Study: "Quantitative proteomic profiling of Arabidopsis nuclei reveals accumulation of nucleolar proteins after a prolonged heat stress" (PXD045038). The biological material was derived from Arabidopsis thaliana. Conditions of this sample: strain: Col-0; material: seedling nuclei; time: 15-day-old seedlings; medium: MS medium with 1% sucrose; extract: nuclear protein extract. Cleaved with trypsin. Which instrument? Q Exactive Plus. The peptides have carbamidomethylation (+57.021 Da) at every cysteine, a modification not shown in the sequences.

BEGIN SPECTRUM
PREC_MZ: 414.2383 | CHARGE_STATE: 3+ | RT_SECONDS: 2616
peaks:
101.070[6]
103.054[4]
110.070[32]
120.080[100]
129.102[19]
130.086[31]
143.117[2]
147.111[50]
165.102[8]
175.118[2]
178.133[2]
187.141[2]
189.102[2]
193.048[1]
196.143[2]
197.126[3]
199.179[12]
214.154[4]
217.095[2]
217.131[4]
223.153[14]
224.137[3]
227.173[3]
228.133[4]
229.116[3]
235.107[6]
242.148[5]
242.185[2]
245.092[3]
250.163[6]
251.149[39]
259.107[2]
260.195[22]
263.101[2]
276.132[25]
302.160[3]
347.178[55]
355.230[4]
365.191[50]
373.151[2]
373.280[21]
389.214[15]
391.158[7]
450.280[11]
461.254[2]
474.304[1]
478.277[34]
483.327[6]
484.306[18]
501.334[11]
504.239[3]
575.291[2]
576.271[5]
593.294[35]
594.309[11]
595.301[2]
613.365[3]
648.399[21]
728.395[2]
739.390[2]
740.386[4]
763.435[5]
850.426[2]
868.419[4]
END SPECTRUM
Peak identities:
* 147.111 = y(1)
* 260.195 = y(2)
* 373.280 = y(3)
* 187.141 = y(3)^2+
* 501.334 = y(4)
* 648.399 = y(5)
* 763.435 = y(6)
* 251.149 = b(2)
* 365.191 = b(3)
* 478.277 = b(4)
* 593.294 = b(5)
* 740.386 = b(6)
* 868.419 = b(7)
* 129.102 = y(1)-H2O
* 130.086 = y(1)-NH3
* 242.185 = y(2)-H2O
* 483.327 = y(4)-H2O
* 484.306 = y(4)-NH3
* 347.178 = b(3)-H2O
* 461.254 = b(4)-NH3
* 575.291 = b(5)-H2O
* 576.271 = b(5)-NH3
* 850.426 = b(7)-H2O
* 223.153 = a(2)
* 450.280 = a(4)
* 199.179 = int LI-CO
* 214.154 = int QL-CO
* 227.173 = int LI
* 228.133 = int LN
* 229.116 = int LD
* 235.107 = int DF-CO
* 242.148 = int QL
* 263.101 = int DF
* 276.132 = int FQ
* 355.230 = int QLI
* 389.214 = int FQL
* 391.158 = int DFQ
* 504.239 = int LDFQ
* 101.070 = imm(Q)
* 110.070 = imm(H)
* 120.080 = imm(F)
Top candidate: HLNLDFQLIK (confident, 99%)
Calculated monoisotopic mass: 1239.6976 Da; Matched intensity: 91%; Measured neutral mass: 1239.693 Da; Stretches of unproven order: H1-L2